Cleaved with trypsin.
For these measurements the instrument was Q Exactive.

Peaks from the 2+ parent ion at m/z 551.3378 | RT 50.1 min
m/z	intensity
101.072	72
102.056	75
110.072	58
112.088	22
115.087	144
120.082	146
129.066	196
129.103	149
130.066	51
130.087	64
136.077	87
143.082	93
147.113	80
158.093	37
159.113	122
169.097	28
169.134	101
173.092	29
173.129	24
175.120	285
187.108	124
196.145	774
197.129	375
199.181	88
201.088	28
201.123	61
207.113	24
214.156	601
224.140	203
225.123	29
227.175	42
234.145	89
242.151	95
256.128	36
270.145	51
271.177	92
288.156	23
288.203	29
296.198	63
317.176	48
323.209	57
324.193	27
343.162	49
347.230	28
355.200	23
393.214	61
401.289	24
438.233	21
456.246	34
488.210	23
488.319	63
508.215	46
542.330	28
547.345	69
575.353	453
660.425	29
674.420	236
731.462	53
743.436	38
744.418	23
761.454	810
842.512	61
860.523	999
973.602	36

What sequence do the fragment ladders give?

In neutral form, the 2+ precursor at m/z 551.3378 has a mass of 1100.661 Da.

y series from the C-terminal end, starting value H2O + H+ (19.018):
y1 175.120: +156.102 = R
y2 288.203: +113.083 = L/I
y3 401.289: +113.086 = L/I
y4 488.319: +87.030 = S
y5 575.353: +87.034 = S
y6 674.420: +99.067 = V
y7 761.454: +87.034 = S
y8 860.523: +99.069 = V
y9 973.602: +113.079 = L/I
From the last y ion to the intact peptide (MH+): 128.07 = Q

The match is the peptide QIVSVSSIIR. Its calculated mass is 1100.655 Da. The masses do not tell L from I, so that choice is not read from the ladders.

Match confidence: 99%
Ion assignments:
| m/z | ion |
|---|---|
| 175.12 | y1 |
| 288.20 | y2 |
| 401.29 | y3 |
| 488.32 | y4 |
| 575.35 | y5 |
| 674.42 | y6 |
| 761.45 | y7 |
| 860.52 | y8 |
| 973.60 | y9 |
| 242.15 | b2 |
| 158.09 | y1-17 |
| 271.18 | y2-17 |
| 743.44 | y7-18 |
| 842.51 | y8-18 |
| 224.14 | b2-18 |
| 225.12 | b2-17 |
| 323.21 | b3-18 |
| 324.19 | b3-17 |
| 101.07 | a1 |
| 214.16 | a2 |
| 542.33 | precursor-18^2 |
| 159.11 | VS-28 internal |
| 169.10 | VS-18 internal |
| 173.13 | SI-28 internal |
| 187.11 | VS internal |
| 199.18 | II-28 internal |
| 201.12 | SI internal |
| 227.18 | II internal |
| 270.15 | SSI-18 internal |
| 288.16 | SSI internal |
| 112.09 | R-17 immonium |